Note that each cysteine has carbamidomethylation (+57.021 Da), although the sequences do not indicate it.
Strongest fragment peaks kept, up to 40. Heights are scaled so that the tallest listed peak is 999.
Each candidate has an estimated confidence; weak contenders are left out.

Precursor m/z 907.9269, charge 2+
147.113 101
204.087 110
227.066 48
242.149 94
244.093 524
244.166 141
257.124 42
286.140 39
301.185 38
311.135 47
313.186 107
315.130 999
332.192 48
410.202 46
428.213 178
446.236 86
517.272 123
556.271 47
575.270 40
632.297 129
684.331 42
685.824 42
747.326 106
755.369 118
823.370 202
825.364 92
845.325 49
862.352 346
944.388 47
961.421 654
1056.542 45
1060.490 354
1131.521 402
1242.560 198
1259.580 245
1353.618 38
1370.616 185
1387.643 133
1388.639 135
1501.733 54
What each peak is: 147.113 y1 +K, 332.192 y3 +NA, 446.236 y4 +N, 517.272 y5 +A, 632.297 y6 +D, 747.326 y7 +D, 862.352 y8 +D, 961.421 y9 +V, 1060.490 y10 +V, 1131.521 y11 +A, 1259.580 y12 +Q, 1387.643 y13 +Q, 244.093 b2 +DQ, 315.130 b3 +A, 428.213 b4 +L, 556.271 b5 +Q, 684.331 b6 +Q, 755.369 b7 +A, 845.325 y8-NH3, 944.388 y9-NH3, 1242.560 y12-NH3, 1370.616 y13-NH3, 227.066 b2-NH3, 410.202 b4-H2O, 242.149 internal LQ, 257.124 internal QQ, 313.186 internal QAL, 1388.639 y13 13C
Interpretation: DQALQQAVVDDDANNAK - 0.99
Mass error: -2.7 ppm
Intensity explained: 86%
Protein match: CD81 antigen (CD81, P60033)

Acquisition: Material from Homo sapiens was analysed. HEK293T cells expressing GAG-bait fusions plus VSV-G and tagged VSV-G; released virus-like particles purified by single-step antibody capture; proteins digested and analysed by LC-MS/MS on a Q Exactive. Experimental condition: strain: HEK293T; material: virus-like particles; genotype: GAG-RNF41 bait. Fragmentation method: HCD.